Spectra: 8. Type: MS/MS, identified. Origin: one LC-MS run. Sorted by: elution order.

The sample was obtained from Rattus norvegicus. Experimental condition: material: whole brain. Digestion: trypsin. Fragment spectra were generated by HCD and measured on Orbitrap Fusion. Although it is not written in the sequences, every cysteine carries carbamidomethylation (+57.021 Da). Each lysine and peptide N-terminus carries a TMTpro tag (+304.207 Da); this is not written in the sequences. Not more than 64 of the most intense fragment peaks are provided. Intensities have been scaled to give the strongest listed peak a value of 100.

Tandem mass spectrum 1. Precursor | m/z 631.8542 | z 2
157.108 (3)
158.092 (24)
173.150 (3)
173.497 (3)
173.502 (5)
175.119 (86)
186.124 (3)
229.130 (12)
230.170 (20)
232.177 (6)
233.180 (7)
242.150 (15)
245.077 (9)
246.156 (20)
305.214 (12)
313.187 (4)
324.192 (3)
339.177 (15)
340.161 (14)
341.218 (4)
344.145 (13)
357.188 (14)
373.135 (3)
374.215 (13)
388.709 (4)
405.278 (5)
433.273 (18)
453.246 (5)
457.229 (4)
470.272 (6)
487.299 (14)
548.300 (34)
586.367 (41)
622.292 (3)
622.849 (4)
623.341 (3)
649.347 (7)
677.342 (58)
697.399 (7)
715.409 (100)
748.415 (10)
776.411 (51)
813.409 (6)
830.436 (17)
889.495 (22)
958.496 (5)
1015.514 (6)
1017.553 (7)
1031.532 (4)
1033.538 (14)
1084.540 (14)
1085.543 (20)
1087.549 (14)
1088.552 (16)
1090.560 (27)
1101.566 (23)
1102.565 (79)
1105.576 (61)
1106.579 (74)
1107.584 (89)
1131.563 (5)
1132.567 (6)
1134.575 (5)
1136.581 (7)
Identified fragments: y1-H2O 157.11, y1-NH3 158.09, y1 175.12, y2-NH3 229.13, internal-LQ 242.15, internal-DE 245.08, y2 246.16, intact tag 305.21, internal-LQA 313.19, internal-VLQ 341.22, internal-DEV 344.15, y3-NH3 357.19, y3 374.22, a1 405.28, b1 433.27, internal-DEVL 457.23, y4-NH3 470.27, y4 487.30, b2 548.30, y5 586.37, parent-H2O^2+ 622.85, parent-NH3^2+ 623.34, a3 649.35, b3 677.34, y6-H2O 697.40, y6 715.41, a4 748.42, b4 776.41, y7-NH3 813.41, y7 830.44, b5 889.50, b6 1017.55
Peptide call: QDEVLQAR (0.99)
Chemical formula: C47[13C]7H92N14[15N]2O18 | Organism: Rattus norvegicus | Neutral mass: 1261.694 Da

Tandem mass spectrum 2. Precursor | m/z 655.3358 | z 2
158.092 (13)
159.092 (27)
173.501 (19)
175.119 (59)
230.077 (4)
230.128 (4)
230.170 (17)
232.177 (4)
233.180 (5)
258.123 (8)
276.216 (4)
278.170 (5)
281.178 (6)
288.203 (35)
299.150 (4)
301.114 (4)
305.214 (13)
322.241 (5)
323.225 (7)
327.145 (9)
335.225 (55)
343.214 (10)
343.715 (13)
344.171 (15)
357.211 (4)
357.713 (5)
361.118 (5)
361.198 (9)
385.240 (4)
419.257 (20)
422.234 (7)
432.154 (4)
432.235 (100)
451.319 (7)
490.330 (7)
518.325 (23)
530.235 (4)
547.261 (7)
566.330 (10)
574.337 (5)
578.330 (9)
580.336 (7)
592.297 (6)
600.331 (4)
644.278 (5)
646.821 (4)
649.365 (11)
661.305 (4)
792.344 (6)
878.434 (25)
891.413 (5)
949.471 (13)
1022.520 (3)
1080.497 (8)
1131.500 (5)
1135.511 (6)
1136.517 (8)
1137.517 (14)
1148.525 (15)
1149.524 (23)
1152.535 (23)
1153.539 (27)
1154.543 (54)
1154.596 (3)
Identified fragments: y1-NH3 158.09, imm. W 159.09, y1 175.12, internal-ND 230.08, internal-AW-CO 230.13, internal-AW 258.12, internal-NDA 301.11, intact tag 305.21, y2-NH3 344.17, internal-MND 361.12, y2 361.20, b1 419.26, internal-MNDA 432.15, y3 432.24, a2 490.33, b2 518.33, y4-NH3 530.24, y4 547.26, y5-NH3 644.28, parent-NH3^2+ 646.82, b3 649.37, y5 661.31, y6 792.34, b5 878.43, y7 891.41, b6 949.47
Peptide call: NVMNDAWR (0.99)
Chemical formula: C50[13C]7H89N15[15N]2O16S | Organism: Rattus norvegicus | Neutral mass: 1308.657 Da

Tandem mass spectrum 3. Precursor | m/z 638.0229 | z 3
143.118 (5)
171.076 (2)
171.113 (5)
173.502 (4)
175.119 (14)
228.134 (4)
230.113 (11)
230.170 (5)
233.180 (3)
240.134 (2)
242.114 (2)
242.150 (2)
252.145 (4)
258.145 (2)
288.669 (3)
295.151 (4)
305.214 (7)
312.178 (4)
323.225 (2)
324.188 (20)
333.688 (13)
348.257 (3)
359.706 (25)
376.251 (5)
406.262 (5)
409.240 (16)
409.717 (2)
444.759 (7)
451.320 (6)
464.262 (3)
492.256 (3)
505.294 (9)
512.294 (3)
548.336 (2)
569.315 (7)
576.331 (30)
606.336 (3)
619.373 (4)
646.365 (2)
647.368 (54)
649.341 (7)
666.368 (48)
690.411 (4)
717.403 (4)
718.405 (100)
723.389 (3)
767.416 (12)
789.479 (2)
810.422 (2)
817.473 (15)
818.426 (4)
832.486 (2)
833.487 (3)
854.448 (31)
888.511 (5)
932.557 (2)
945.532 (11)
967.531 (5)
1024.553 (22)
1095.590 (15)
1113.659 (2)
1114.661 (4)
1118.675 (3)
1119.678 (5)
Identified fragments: internal-AV-CO 143.12, internal-AV 171.11, y1 175.12, internal-VAG 228.13, internal-GLS-H2O 240.13, internal-PGS 242.11, internal-AAV 242.15, internal-GLS 258.15, y2-NH3 295.15, intact tag 305.21, y2 312.18, y6^2+ 333.69, a1 348.26, b1 376.25, internal-PGSLH 492.26, b2 505.29, y4 512.29, a3 548.34, y5 569.32, b3 576.33, a4 619.37, b4 647.37, y6-NH3 649.34, y6 666.37, a5 690.41, b5 718.41, y7 767.42, a6 789.48, b6 817.47, y8 854.45, b7 888.51, b8 945.53, y9 967.53, y10 1024.55, y11 1095.59
Peptide call: AEAAAVAGLSTPGSLHR (0.99)
Chemical formula: C76[13C]7H139N23[15N]2O26 | Organism: Rattus norvegicus | Neutral mass: 1911.047 Da

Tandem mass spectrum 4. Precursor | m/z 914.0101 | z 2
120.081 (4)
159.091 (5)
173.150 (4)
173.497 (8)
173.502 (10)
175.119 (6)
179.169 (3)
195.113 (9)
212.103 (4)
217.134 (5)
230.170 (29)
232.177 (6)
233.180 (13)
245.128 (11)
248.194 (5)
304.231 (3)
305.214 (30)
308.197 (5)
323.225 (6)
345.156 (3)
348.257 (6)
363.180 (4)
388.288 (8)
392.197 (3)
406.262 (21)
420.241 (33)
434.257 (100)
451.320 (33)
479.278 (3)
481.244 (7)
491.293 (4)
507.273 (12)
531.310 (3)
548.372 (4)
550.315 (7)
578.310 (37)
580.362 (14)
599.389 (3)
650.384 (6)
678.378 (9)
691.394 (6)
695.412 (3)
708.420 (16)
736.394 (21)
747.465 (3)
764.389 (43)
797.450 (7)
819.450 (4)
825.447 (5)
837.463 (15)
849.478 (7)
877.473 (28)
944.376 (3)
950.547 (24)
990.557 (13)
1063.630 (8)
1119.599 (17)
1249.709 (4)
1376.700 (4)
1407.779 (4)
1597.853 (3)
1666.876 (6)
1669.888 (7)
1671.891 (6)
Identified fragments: imm. W 159.09, intact tag 305.21, internal-SAW 345.16, b1 420.24, y1 451.32, a2 479.28, b2 507.27, a3 550.32, b3 578.31, y2 580.36, y3-NH3 691.39, y3 708.42, a4 736.39, b4 764.39, y4-H2O 819.45, y4 837.46, a5 849.48, b5 877.47, y5 950.55, b6 990.56, y6 1063.63, b7 1119.60, y7 1249.71, b9 1376.70, y9 1407.78
Peptide call: DSAWILEQEK (0.99)
Chemical formula: C70[13C]14H133N15[15N]4O25 | Organism: Rattus norvegicus | Neutral mass: 1826.006 Da

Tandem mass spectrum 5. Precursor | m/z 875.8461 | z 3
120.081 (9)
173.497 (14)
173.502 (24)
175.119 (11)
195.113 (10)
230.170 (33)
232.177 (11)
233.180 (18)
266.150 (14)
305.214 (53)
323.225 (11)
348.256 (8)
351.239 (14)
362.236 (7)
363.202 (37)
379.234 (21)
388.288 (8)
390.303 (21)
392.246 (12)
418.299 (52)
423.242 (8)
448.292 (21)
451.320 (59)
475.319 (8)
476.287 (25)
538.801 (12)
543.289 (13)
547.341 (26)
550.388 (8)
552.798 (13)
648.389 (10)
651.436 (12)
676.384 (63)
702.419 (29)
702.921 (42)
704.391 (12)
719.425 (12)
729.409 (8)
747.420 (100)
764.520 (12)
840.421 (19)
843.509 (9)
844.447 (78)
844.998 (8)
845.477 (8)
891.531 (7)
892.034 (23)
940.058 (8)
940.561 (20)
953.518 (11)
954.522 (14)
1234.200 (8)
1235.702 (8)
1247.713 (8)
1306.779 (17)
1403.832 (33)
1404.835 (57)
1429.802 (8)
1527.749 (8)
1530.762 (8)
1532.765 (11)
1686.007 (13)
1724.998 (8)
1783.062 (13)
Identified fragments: internal-APP 266.15, intact tag 305.21, internal-APPP 363.20, internal-PPAL 379.23, a1 390.30, b1 418.30, y1 451.32, internal-PPPAL 476.29, b2 547.34, a3 648.39, b3 676.38, y10^2+ 702.42, y10^2+ 13C 702.92, a4 719.43, b4-H2O 729.41, b4 747.42, y14^2+ 891.53, y15^2+ 940.06, y9 1306.78, y10 1403.83
Peptide call: LEEAPPPALPPPPRPVPDK (0.90)
Chemical formula: C110[13C]14H199N25[15N]4O32 | Organism: Rattus norvegicus | Neutral mass: 2624.516 Da

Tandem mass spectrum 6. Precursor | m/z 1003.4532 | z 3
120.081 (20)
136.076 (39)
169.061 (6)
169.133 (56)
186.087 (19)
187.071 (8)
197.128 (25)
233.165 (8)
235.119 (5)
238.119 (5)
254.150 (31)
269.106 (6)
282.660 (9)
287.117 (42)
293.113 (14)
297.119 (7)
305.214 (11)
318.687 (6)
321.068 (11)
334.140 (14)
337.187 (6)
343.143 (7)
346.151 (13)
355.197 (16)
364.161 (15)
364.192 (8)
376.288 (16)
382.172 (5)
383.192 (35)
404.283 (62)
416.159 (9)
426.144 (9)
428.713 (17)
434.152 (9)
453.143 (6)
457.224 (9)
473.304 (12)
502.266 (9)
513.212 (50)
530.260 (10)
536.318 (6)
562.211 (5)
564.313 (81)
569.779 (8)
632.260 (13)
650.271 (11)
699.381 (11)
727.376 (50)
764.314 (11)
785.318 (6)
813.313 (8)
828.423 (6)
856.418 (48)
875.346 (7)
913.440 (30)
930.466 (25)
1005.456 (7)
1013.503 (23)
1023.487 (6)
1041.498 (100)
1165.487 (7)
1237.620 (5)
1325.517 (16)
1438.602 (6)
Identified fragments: imm. F 120.08, imm. Y 136.08, internal-EG-H2O 169.06, internal-PV-CO 169.13, internal-GQ 186.09, internal-EG 187.07, internal-PV 197.13, internal-HP 235.12, internal-PVG 254.15, y2-H2O 269.11, y2 287.12, internal-YE 293.11, intact tag 305.21, internal-CC 321.07, internal-GEF 334.14, internal-HPE-H2O 346.15, internal-HPE 364.16, a1 376.29, internal-PVGE 383.19, b1 404.28, y3 416.16, internal-ICC 434.15, internal-CYE 453.14, y4 513.21, internal-PVGEF 530.26, a2 536.32, internal-CCLQ 562.21, b2 564.31, y5-H2O 632.26, y5 650.27, a3 699.38, b3 727.38, y6 764.31, a4 828.42, b4 856.42, y7-NH3 875.35, b5 913.44, y8 1005.46, a6 1013.50, b6-H2O 1023.49, b6 1041.50, y9 1165.49, b8 1237.62, y10 1325.52, y11 1438.60
Peptide call: VCYEGQPVGEFICCLQNHPEHM (0.99)
Chemical formula: C123[13C]7H195N33[15N]2O39S4 | Organism: Rattus norvegicus | Neutral mass: 3007.338 Da

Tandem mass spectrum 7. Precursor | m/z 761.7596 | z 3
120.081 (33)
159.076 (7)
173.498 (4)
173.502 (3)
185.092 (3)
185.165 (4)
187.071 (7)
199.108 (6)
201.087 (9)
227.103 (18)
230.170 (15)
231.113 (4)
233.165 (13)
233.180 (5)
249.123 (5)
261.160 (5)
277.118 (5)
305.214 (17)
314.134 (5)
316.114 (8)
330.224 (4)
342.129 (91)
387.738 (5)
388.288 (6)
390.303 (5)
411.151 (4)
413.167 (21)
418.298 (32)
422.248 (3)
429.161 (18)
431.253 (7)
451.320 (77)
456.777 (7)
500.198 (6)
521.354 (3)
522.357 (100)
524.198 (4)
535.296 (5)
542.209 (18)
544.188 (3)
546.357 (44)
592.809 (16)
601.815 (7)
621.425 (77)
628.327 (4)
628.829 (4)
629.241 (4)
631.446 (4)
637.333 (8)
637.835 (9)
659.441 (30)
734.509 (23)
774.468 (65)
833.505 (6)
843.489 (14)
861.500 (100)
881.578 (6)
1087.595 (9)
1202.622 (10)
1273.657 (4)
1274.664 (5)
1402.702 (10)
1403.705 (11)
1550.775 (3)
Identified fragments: imm. F 120.08, internal-DA-CO 159.08, internal-SP 185.09, internal-DA 187.07, internal-PE-CO 199.11, internal-AE 201.09, internal-PE 227.10, internal-FI-CO 233.17, internal-EF-CO 249.12, internal-FI 261.16, internal-EF 277.12, intact tag 305.21, internal-SPE 314.13, internal-EDA 316.11, internal-PED 342.13, a1 390.30, internal-PEDA 413.17, b1 418.30, internal-DSPE 429.16, y1 451.32, y2 522.36, internal-PEDAE 542.21, b2 546.36, y3 621.43, a3 631.45, b3 659.44, y4 734.51, b4 774.47, a5 833.51, b5-H2O 843.49, b5 861.50, y5 881.58, b7 1087.60, b8 1202.62, b9 1273.66, b9 13C 1274.66, b10 1402.70, b10 13C 1403.71
Peptide call: LQLDSPEDAEFIVAK (0.99)
Chemical formula: C91[13C]14H169N19[15N]4O32 | Organism: Rattus norvegicus | Neutral mass: 2282.257 Da

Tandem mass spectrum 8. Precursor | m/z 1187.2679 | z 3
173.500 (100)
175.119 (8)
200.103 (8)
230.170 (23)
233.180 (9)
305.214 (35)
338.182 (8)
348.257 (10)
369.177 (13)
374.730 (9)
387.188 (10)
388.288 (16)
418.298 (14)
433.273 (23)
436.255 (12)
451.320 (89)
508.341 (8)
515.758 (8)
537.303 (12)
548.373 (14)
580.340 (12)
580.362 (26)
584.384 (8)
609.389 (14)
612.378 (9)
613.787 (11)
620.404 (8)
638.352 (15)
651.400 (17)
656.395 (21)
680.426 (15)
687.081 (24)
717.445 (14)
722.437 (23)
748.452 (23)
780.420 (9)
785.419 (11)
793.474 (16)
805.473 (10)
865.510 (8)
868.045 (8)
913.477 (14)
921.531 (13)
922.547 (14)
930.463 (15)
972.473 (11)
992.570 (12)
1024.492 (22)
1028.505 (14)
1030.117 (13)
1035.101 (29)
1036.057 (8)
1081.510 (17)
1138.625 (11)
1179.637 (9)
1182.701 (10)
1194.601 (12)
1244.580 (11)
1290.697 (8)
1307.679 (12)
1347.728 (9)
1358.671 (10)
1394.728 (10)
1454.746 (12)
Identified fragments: internal-AGA 200.10, intact tag 305.21, internal-PAEA 369.18, internal-ELSG 387.19, b1 436.26, y1 451.32, b2 537.30, y2 580.36, b3 638.35, y3 651.40, y4 722.44, b4 785.42, y5 793.47, b5 913.48, y7 921.53, y8 992.57, b6 1028.51, b8 1244.58
Peptide call: MTTFQDSELSGELQAALSGPAEAGAAAAEK (0.90)
Chemical formula: C140[13C]14H249N35[15N]4O54S | Organism: Rattus norvegicus | Neutral mass: 3558.782 Da